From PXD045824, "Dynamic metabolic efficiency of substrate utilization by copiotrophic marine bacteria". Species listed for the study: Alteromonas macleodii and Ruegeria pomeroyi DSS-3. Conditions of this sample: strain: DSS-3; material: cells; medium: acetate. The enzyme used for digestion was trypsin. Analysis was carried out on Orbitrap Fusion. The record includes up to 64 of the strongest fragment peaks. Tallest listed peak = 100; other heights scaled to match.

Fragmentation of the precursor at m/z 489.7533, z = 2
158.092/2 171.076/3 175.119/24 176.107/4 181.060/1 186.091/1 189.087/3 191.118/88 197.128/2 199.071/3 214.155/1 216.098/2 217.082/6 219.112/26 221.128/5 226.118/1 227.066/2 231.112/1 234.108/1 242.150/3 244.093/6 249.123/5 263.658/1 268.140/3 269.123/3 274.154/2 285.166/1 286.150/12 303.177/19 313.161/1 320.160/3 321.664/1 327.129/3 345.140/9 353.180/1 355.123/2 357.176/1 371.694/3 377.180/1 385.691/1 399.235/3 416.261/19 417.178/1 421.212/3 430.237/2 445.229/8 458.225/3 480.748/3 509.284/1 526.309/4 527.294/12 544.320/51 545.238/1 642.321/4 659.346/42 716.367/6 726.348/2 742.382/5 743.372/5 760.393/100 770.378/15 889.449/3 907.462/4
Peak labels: 158.092 -> y1-17 | 175.119 -> y1 | 189.087 -> int(TD-28) | 191.118 -> a2 | 199.071 -> int(TD-18) | 214.155 -> int(QI-28) | 216.098 -> int(DQ-28) | 217.082 -> int(TD) | 219.112 -> b2 | 221.128 -> int(FT-28) | 231.112 -> int(FT-18) | 242.150 -> int(QI) | 244.093 -> int(DQ) | 249.123 -> int(FT) | 285.166 -> y2-18 | 286.150 -> y2-17 | 303.177 -> y2 | 320.160 -> b3 | 321.664 -> y5-17^2 | 327.129 -> int(TDQ-18) | 345.140 -> int(TDQ) | 357.176 -> int(DQI) | 371.694 -> y6-18^2 | 399.235 -> y3-17 | 416.261 -> y3 | 417.178 -> b4-18 | 445.229 -> y7-18^2 | 458.225 -> int(TDQI) | 480.748 -> precursor-18^2 | 526.309 -> y4-18 | 527.294 -> y4-17 | 544.320 -> y4 | 545.238 -> b5-18 | 642.321 -> y5-17 | 659.346 -> y5 | 742.382 -> y6-18 | 743.372 -> y6-17 | 760.393 -> y6 | 889.449 -> y7-18 | 907.462 -> y7
Top hit: AFTDQIQR
Assignment confidence: 99%
Monoisotopic mass: 977.4930 Da; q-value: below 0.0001; From protein: Polyhydroxyalkanoate depolymerase, intracellular (phaZ, Q5LTW9); Location: 271-278